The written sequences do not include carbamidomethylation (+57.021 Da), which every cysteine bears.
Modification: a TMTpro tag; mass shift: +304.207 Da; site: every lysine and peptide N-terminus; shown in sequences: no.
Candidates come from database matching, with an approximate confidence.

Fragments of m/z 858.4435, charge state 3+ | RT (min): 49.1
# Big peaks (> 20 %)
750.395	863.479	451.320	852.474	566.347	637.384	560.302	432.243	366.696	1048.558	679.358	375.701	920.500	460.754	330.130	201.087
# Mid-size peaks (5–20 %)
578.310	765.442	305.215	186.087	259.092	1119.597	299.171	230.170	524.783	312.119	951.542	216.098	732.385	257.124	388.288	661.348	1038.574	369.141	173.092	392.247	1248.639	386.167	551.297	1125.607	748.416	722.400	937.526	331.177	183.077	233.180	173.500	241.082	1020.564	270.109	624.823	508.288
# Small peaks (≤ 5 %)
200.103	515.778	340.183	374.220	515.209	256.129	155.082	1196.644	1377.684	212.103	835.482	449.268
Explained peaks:
y(1) +K	451.32
y(2) +D	566.35
y(3) +A	637.38
y(4) +Q	765.44
y(5) +S	852.47
y(6) +V	951.54
y(7) +S	1038.57
y(8) +S	1125.61
y(9) +A	1196.64
b(1) +S	392.25
b(2) +G	449.27
b(3) +E	578.31
b(4) +T	679.36
b(5) +A	750.40
b(6) +L	863.48
b(7) +G	920.50
b(8) +Q	1048.56
b(9) +A	1119.60
b(10) +E	1248.64
b(11) +E	1377.68
y(4)-17	748.42
y(4)-18(2+)	374.22
y(7)-18	1020.56
b(3)-18	560.30
b(4)-18	661.35
b(5)-18	732.39
a(5)	722.40
a(6)	835.48
internal TA-18	155.08
internal TA	173.09
internal AE-18	183.08
internal GQ	186.09
internal QA	200.10
internal AE	201.09
internal SQ	216.10
internal EE-18	241.08
internal GQA	257.12
internal EE	259.09
internal LGQ	299.17
internal AEE-18	312.12
internal AEE	330.13
internal GQAE	386.17
intact tag	305.22
What it could be: {"SGETALGQAEEASSVSQADK": "confident, 99%"}
Mods: only the fixed ones | Elemental formula: C94[13C]14H179N25[15N]4O42 | Calculated monoisotopic mass: 2572.3113 Da | Mass error: -1.0 ppm | Explained intensity: 78% | Bonds covered: 19 of 19 | Protein match: A-kinase anchor protein 5 (Akap5, P24587) | Protein positions: 300-319 | Precursor neutral mass: 2572.309 Da | Order taken from the database: none

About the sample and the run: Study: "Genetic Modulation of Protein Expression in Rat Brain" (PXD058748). Taxon: Rattus norvegicus. Recorded for this sample: material: whole brain. Peptides were generated by digestion with trypsin. MS instrument: Orbitrap Fusion | fragmentation: HCD.